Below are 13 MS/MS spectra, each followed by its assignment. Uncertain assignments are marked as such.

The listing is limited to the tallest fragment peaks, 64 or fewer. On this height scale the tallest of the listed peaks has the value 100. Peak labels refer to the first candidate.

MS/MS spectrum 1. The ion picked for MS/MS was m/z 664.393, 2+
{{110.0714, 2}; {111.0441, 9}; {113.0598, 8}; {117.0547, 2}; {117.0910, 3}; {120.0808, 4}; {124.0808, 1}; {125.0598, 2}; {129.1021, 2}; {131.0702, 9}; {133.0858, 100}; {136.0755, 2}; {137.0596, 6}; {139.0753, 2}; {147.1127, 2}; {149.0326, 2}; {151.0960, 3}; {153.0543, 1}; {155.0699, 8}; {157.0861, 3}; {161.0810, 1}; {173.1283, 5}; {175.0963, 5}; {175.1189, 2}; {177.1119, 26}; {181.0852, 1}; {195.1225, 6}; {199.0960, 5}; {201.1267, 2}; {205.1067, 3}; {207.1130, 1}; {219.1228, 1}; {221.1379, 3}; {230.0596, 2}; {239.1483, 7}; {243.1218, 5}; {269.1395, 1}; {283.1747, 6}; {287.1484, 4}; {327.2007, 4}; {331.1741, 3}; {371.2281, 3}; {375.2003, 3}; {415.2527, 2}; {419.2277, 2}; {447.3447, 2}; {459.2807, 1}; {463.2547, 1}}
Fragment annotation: no assignments
Peptide call: no peptide assigned

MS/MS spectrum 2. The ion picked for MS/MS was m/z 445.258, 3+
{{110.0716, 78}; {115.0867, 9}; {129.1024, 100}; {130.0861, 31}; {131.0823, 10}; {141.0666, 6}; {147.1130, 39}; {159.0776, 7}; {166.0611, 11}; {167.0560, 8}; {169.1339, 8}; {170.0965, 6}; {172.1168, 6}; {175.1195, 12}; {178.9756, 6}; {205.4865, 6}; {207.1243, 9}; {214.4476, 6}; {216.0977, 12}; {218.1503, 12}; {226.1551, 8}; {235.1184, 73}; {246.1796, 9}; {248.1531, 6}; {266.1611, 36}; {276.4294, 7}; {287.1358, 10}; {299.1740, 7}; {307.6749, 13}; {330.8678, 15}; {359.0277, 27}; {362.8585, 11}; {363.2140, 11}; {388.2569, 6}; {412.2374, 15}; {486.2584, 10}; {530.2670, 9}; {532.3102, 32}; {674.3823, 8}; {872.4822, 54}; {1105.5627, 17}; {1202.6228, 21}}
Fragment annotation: no assignments
Peptide call: unassigned

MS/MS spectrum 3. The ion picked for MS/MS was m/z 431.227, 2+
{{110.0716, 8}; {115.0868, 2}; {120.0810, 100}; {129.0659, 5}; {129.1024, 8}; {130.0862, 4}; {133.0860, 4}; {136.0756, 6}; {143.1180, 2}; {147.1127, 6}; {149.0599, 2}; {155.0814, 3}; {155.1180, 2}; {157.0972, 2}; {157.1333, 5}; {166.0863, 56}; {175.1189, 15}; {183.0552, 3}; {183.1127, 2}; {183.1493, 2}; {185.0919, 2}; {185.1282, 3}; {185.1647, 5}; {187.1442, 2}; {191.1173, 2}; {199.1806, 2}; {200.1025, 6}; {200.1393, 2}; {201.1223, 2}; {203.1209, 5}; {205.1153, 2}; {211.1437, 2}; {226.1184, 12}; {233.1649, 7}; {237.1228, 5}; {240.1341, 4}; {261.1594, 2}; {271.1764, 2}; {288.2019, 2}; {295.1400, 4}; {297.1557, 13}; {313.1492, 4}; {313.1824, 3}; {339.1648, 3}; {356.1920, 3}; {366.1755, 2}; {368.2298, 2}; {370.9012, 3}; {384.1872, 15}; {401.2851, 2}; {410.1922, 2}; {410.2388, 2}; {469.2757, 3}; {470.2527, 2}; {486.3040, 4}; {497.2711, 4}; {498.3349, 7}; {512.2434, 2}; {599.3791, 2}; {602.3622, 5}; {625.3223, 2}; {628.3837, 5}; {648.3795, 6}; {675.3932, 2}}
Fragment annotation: no assignments
Peptide call: no peptide assigned

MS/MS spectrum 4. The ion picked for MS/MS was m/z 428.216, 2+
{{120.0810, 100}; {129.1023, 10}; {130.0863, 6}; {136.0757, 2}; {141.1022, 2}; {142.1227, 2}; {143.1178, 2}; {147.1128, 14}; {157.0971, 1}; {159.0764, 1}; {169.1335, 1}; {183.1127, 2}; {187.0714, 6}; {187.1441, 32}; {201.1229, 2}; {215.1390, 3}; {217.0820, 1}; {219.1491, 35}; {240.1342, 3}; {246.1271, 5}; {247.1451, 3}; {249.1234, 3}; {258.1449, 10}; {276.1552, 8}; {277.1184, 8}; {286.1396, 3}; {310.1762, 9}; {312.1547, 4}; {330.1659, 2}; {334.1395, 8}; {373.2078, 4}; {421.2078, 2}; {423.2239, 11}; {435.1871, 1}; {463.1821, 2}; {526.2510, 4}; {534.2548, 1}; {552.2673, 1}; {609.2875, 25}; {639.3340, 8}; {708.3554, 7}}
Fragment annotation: y1 (147.1128), y2 (276.1552), y3 (423.2239), y4 (552.2673), y5 (609.2875), y6 (708.3554), b2 (247.1451), y1-H2O (129.1023), y1-NH3 (130.0863), y2-H2O (258.1449), y4-H2O (534.2548), a2 (219.1491), internal VG (157.0971), internal GE-CO (159.0764), internal GE (187.0714), internal EF-CO (249.1234), internal EF (277.1184), internal VGE (286.1396), internal GEF (334.1395), internal GEFE (463.1821), immonium F (120.0810)
Peptide call: FVGEFEK
Confidence in the match: probable

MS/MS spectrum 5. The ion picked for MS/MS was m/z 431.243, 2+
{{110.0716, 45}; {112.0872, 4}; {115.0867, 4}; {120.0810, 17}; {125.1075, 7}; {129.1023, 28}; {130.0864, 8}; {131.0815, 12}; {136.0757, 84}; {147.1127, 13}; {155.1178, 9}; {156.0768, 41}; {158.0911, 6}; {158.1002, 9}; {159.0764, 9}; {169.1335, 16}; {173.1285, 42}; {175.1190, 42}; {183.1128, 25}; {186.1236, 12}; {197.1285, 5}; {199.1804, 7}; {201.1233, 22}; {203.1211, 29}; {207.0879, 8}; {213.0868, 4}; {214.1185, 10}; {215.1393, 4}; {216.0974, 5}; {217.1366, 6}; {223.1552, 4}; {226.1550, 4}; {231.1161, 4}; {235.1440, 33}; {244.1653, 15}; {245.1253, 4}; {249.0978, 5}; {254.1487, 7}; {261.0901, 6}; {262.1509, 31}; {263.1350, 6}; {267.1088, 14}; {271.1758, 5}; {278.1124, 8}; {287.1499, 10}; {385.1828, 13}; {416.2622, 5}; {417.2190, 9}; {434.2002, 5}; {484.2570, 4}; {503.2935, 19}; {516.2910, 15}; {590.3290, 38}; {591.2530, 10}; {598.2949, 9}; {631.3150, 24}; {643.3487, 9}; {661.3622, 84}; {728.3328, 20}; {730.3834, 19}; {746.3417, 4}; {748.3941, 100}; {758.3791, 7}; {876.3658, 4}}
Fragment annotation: y1 (175.1190), y3 (416.2622), y4 (503.2935), y5 (590.3290), y6 (661.3622), y7 (748.3941), b2 (201.1233), y1-NH3 (158.0911), y2-NH3 (271.1758), y5-NH3++ (287.1499), y6-H2O (643.3487), y7-H2O (730.3834), b2-H2O (183.1128), b3-H2O (254.1487), a2 (173.1285), a3 (244.1653), internal SA-CO (131.0815), internal SA (159.0764), internal SQ (216.0974), immonium R-NH3 (112.0872)
Peptide call: LSASSQLR
Confidence in the match: probable

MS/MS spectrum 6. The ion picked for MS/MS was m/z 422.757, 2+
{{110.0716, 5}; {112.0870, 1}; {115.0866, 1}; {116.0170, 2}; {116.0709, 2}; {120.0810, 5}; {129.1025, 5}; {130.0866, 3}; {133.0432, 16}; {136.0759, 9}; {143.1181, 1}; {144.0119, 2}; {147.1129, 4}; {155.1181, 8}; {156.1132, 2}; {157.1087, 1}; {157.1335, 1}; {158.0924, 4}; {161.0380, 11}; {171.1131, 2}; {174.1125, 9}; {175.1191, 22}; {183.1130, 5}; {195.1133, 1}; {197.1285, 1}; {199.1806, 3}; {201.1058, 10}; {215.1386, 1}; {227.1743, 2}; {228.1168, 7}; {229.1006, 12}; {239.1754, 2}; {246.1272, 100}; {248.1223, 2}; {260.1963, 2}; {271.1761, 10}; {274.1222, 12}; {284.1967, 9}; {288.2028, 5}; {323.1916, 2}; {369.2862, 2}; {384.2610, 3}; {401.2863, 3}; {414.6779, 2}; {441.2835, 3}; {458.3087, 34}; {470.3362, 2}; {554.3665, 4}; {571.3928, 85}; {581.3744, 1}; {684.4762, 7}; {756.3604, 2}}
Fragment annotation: y1 (175.1191), y2 (288.2028), y3 (401.2863), y4 (458.3087), y5 (571.3928), y6 (684.4762), b2 (274.1222), y1-H2O (157.1087), y1-NH3 (158.0924), y2-NH3 (271.1761), y3-NH3 (384.2610), y4-NH3 (441.2835), y5-NH3 (554.3665), a1 (133.0432), a2 (246.1272), internal LG-CO (143.1181), internal LG (171.1131), internal IL-CO (199.1806), internal IL (227.1743), internal ILG (284.1967), immonium R-NH3 (112.0870)
Peptide call: C(+57.02)ILGLLR
Confidence in the match: favoured
Runners-up: C(+57.02)LLGLLR [outside chance]; C(+57.02)LIGLLR [outside chance]

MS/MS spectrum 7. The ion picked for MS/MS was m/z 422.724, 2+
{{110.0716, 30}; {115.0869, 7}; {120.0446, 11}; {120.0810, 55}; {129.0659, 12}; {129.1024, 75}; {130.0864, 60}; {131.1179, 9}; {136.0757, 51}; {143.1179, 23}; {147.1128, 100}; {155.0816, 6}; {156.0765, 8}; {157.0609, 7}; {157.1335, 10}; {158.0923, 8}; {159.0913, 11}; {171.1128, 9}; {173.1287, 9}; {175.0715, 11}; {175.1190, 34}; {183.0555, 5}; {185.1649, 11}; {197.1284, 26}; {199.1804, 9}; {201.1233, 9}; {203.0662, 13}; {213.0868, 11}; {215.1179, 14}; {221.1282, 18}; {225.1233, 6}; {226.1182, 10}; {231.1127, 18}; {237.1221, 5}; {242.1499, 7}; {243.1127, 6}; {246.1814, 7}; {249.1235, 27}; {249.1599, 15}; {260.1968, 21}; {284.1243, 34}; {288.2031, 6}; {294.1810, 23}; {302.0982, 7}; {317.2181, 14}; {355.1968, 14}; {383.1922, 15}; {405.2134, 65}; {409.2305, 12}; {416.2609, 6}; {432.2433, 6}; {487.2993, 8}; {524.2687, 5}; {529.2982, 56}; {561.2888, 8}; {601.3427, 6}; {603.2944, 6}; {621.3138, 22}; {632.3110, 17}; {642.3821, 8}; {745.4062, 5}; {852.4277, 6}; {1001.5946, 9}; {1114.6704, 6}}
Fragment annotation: no assignments
Peptide call: none found

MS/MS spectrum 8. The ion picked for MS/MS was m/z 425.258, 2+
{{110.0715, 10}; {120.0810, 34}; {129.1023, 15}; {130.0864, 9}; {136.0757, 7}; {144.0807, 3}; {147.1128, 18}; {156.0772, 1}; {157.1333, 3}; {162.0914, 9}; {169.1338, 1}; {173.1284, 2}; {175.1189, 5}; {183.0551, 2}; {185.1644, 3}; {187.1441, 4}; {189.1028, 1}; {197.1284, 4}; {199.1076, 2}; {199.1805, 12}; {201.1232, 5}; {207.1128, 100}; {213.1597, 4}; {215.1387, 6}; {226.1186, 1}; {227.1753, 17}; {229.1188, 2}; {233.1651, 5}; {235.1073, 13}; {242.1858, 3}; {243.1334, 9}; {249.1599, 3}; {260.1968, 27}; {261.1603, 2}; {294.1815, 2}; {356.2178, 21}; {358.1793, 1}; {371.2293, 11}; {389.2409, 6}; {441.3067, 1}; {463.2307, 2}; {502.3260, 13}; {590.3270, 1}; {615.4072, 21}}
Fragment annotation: y1 (147.1128), y2 (260.1968), y3 (389.2409), y4 (502.3260), y5 (615.4072), b2 (235.1073), b5 (590.3270), y1-H2O (129.1023), y1-NH3 (130.0864), y2-H2O (242.1858), y3-H2O (371.2293), a2 (207.1128), internal LL-CO (199.1805), internal LE-CO (215.1387), internal LL (227.1753), internal FL-CO (233.1651), internal LE (243.1334), internal FL (261.1603), internal LLE (356.2178), immonium F (120.0810)
Peptide call: SFLLEIK
Confidence in the match: uncertain
Runners-up: SFILEIK [uncertain]

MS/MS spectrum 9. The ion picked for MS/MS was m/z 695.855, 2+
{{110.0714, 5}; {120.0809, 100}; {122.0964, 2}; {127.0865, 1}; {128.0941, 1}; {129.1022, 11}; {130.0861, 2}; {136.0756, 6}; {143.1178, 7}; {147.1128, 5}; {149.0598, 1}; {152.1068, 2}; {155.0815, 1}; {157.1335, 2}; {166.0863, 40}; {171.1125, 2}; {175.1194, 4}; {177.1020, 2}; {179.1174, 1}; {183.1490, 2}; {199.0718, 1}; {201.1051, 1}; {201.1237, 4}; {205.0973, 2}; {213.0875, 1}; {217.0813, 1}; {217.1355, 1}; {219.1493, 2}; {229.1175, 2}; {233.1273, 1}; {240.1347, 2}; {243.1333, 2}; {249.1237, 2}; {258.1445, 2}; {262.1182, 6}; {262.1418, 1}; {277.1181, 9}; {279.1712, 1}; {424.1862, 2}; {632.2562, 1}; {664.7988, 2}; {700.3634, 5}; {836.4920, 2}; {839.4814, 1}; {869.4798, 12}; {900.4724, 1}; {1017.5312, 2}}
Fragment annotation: no assignments
Peptide call: none found

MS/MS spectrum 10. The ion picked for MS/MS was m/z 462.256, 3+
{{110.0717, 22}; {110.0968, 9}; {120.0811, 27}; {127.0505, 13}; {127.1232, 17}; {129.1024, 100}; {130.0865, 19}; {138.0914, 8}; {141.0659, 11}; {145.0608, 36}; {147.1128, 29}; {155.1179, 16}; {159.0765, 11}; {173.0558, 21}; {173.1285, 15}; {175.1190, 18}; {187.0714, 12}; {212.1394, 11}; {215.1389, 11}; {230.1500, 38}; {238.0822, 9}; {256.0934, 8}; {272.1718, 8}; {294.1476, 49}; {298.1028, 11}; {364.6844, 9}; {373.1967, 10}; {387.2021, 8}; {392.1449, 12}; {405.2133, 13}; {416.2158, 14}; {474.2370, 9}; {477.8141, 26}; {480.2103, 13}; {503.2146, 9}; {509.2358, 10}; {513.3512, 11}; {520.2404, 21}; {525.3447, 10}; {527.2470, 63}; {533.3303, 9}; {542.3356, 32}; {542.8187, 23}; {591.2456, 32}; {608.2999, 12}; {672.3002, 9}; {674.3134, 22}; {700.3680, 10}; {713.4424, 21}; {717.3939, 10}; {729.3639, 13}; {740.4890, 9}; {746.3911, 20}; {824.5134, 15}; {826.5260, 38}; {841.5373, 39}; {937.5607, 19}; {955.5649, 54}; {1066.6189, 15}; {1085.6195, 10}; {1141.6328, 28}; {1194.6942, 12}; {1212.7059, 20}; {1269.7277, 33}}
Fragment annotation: y1 (175.1190), y8 (955.5649), y11 (1212.7059), y12 (1269.7277), b2 (173.0558), b6 (527.2470), y8-H2O (937.5607), y11-H2O (1194.6942), b6-H2O (509.2358), a2 (145.0608)
Peptide call: DGGVTPLDLSVRR
Confidence in the match: outside chance

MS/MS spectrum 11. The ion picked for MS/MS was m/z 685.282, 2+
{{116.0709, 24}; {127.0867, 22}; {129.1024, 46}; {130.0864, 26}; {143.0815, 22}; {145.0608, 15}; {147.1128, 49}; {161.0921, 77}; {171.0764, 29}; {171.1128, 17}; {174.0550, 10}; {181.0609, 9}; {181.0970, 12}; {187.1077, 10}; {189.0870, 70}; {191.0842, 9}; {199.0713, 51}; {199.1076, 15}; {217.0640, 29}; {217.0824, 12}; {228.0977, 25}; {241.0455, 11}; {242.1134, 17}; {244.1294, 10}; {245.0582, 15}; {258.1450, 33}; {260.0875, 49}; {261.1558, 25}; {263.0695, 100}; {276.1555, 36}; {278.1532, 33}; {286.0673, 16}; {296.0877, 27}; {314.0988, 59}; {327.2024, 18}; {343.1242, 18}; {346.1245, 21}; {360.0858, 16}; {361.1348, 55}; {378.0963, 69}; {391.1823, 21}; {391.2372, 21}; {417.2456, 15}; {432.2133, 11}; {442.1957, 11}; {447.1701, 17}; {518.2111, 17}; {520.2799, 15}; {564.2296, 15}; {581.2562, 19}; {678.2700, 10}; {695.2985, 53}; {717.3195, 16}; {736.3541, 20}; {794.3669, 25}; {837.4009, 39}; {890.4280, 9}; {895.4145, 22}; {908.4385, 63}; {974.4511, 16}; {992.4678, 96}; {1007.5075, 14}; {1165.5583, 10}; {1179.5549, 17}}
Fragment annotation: no assignments
Peptide call: no confident match

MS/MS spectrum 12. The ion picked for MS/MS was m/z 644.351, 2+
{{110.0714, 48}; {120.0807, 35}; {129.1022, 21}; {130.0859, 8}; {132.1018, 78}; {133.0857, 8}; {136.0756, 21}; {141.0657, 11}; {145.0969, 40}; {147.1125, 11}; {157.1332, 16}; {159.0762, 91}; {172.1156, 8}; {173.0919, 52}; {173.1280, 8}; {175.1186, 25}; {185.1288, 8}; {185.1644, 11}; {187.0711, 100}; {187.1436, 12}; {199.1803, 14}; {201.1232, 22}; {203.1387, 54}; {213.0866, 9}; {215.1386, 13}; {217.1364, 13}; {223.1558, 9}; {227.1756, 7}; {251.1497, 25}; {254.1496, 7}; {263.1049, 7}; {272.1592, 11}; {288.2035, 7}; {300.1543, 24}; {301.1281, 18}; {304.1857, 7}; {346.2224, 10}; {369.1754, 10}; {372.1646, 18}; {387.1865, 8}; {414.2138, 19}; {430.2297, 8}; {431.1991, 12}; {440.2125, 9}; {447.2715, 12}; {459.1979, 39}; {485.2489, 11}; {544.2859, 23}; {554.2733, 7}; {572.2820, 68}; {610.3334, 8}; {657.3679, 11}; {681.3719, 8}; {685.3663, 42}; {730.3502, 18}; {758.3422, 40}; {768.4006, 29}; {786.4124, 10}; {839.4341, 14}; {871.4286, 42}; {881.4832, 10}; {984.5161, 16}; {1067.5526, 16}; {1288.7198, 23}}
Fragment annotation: no assignments
Peptide call: unassigned

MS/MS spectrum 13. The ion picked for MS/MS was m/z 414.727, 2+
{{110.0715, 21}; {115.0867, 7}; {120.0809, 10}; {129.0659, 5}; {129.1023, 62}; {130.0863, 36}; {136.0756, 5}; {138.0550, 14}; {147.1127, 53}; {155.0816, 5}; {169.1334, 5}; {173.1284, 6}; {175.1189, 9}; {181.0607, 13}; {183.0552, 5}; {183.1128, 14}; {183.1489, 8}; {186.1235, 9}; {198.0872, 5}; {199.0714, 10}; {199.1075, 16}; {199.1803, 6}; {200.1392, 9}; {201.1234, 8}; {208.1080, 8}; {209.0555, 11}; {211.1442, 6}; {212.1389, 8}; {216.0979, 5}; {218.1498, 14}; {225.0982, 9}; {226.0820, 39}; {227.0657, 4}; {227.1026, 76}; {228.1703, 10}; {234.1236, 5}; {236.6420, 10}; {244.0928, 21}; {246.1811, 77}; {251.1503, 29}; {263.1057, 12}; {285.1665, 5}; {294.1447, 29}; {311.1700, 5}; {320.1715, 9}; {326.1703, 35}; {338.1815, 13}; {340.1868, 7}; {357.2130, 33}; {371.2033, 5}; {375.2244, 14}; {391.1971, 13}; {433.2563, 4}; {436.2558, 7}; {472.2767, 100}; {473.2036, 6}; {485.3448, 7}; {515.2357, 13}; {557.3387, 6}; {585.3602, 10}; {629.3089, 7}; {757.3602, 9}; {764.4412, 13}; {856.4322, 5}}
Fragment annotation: y1 (147.1127), y2 (246.1811), y3 (375.2244), y4 (472.2767), y4++ (236.6420), y5 (585.3602), b2 (244.0928), y1-H2O (129.1023), y1-NH3 (130.0863), y2-H2O (228.1703), y3-H2O (357.2130), b2-H2O (226.0820), b2-NH3 (227.0657), a2 (216.0979), internal PEV (326.1703), internal LPE (340.1868)
Peptide call: ENLPEVK
Confidence in the match: probable

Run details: The study covers Spodoptera frugiperda and Trichoplusia ni. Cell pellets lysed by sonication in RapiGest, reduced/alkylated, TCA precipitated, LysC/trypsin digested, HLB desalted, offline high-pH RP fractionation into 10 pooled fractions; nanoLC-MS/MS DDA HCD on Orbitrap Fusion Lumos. Proteolysis: trypsin. Fragments with a clear isotope pattern were recalculated as singly charged ions.